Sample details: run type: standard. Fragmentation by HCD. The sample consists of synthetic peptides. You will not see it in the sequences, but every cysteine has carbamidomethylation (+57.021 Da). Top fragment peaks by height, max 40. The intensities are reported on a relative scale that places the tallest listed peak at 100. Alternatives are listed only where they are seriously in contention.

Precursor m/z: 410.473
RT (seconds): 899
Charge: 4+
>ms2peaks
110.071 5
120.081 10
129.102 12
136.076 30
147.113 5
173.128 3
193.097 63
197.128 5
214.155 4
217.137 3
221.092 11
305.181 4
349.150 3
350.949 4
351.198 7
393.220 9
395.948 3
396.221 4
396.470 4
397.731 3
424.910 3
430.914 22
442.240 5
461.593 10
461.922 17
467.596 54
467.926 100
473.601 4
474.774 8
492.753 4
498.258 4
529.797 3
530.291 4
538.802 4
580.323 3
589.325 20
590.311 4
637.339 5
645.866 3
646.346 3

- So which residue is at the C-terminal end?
  K = lysine.

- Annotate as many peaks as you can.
  immonium H (110.071), y1-H2O (129.102), immonium Y (136.076), y1 (147.113), a2 (193.097), b2 (221.092), y3 (305.181), b3 (349.150), y10+++ (393.220), y7-NH3++ (397.731), y11+++ (430.914), y4 (442.240), y12+++ (473.601), y8++ (474.774), b13+++ (498.258), y9-H2O++ (529.797), y9-NH3++ (530.291), y9++ (538.802), y10-H2O++ (580.323), y10++ (589.325), b10-H2O++ (590.311), y11++ (645.866)

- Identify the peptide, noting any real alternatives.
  {"GYQLTQHQKIHTGK": "secure, 99%"}

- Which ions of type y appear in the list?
  y1, y3, y4, y8, y9, y10, y11 and y12.